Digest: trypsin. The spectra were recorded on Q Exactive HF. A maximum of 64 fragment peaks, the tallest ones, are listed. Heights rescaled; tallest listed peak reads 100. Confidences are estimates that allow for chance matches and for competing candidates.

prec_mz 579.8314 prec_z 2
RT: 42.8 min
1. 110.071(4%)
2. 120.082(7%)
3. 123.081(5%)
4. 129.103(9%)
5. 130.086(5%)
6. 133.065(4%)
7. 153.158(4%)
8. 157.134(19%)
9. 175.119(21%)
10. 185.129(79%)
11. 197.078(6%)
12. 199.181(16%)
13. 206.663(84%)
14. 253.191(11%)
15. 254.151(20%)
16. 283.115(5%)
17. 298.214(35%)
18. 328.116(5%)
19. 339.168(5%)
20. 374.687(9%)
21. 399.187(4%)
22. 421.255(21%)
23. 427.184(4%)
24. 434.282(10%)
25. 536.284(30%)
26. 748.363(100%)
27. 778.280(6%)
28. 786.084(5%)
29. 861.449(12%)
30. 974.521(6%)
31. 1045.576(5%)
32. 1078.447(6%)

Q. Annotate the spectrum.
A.
175.119,y1 +R
421.255,y3 +VF
536.284,y4 +D
748.363,y6 +PD
374.687,y6^2
861.449,y7 +I
1045.576,y9 +AI
185.129,b2 +IA
298.214,b3 +I
157.134,a2
328.116,internal PDD
427.184,internal PDDV
120.082,F immonium

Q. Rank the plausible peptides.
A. IAIIPDDVFR
Conf.: 0.99
Next best: n/a

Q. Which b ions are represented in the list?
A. b2 and b3.